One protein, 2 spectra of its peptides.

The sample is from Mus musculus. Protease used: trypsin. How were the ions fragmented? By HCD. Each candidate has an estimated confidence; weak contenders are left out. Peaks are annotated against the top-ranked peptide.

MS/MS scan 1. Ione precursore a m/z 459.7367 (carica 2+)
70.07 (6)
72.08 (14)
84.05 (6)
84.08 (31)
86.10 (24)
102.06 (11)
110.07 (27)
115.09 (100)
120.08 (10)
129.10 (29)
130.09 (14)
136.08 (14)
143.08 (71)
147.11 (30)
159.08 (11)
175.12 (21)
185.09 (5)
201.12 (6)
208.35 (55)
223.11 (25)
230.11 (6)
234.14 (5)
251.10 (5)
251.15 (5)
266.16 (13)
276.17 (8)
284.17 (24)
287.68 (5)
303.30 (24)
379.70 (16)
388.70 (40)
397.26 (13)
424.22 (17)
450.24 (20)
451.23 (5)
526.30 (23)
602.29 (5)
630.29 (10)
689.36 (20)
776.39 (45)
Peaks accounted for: 84.05 (imm E-H2O); 84.08 (imm K-NH3); 86.10 (imm L/I); 102.06 (imm E); 110.07 (imm H); 115.09 (a2+); 129.10 (y1-H2O+); 130.09 (y1-NH3+); 136.08 (imm Y); 143.08 (b2+); 147.11 (y1+); 159.08 (internal AS); 223.11 (internal SY-CO); 230.11 (b3+); 251.10 (internal SY); 251.15 (internal LH); 266.16 (y2-H2O+); 284.17 (y2+); 379.70 (y6-H2O++); 388.70 (y6++); 397.26 (y3+); 424.22 (y7++); 526.30 (y4+); 689.36 (y5+); 776.39 (y6+)
Peptide call: AASYELHK 99%

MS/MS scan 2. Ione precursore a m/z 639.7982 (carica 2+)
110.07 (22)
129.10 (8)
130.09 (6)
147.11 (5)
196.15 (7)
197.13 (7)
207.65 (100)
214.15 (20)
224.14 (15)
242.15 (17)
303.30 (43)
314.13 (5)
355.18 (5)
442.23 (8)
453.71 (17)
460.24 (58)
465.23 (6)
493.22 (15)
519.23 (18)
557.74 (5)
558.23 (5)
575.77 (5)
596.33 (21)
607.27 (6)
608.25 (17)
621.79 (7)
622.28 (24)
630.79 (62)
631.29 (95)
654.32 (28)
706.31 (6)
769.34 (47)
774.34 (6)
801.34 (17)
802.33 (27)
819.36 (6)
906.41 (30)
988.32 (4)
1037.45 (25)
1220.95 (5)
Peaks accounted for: 110.07 (imm H); 129.10 (y1-H2O+); 130.09 (y1-NH3+); 147.11 (y1+); 214.15 (a2+); 224.14 (b2-H2O+); 242.15 (b2+); 314.13 (internal PSE); 355.18 (b3-H2O+); 442.23 (y4-H2O+); 453.71 (y8++); 460.24 (y4+); 493.22 (b4-NH3+); 519.23 (y9++); 557.74 (b10-H2O++); 558.23 (b10-NH3++); 575.77 (y10++); 607.27 (b5-H2O+); 608.25 (b5-NH3+); 630.79 (parent-H2O++); 631.29 (parent-NH3++); 654.32 (y6+); 769.34 (y7+); 801.34 (b7-H2O+); 802.33 (b7-NH3+); 819.36 (b7+); 906.41 (y8+); 1037.45 (y9+)
Peptide call: QLMHN[Deamidated]GHPSEK 99%

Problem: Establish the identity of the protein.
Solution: Spectrin beta chain, non-erythrocytic 1 (Sptbn1, Q62261).